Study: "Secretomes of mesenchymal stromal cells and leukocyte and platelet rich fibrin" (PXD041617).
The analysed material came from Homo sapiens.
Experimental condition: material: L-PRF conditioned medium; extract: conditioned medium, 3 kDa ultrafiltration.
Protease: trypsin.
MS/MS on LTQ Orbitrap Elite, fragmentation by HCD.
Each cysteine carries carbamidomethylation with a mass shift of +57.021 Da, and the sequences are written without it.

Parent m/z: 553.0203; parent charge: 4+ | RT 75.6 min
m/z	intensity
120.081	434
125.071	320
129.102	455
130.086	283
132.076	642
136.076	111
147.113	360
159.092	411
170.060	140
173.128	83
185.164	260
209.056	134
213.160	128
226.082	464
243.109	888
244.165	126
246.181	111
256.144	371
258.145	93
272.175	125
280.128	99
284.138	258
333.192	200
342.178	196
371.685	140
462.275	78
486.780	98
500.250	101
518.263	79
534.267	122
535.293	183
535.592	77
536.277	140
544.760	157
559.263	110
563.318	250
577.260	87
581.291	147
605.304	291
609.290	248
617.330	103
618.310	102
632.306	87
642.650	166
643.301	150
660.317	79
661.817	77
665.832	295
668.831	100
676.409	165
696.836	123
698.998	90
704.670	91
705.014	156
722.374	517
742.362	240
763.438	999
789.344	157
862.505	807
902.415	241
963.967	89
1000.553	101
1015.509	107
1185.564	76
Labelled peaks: 147.113 -> y1 +K; 534.267 -> y4 +MQQ; 605.304 -> y5 +A; 742.362 -> y6 +H; 371.685 -> y6^2; 642.650 -> y16^3; 704.670 -> y17^3 +W; 284.138 -> b2 +PW; 618.310 -> b10^2; 668.831 -> b11^2 +T; 535.592 -> b13^3 +MH; 559.263 -> b14^3 +A; 129.102 -> y1-H2O; 130.086 -> y1-NH3; 258.145 -> y2-NH3; 660.317 -> b11-NH3^2; 256.144 -> a2; 159.092 -> immonium W
Best hit: PWLENRVPENTMHAMQQK
Probability correct: 99%
Modified residues: none | Theoretical neutral mass: 2208.0568 Da | Precursor mass error: -2.1 ppm | Matched intensity: 27% | Backbone bonds with an ion: 8 of 17 | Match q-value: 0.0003 | Organism: Homo sapiens | Measured neutral mass: 2208.052 Da | Termini: one end was not made by the enzyme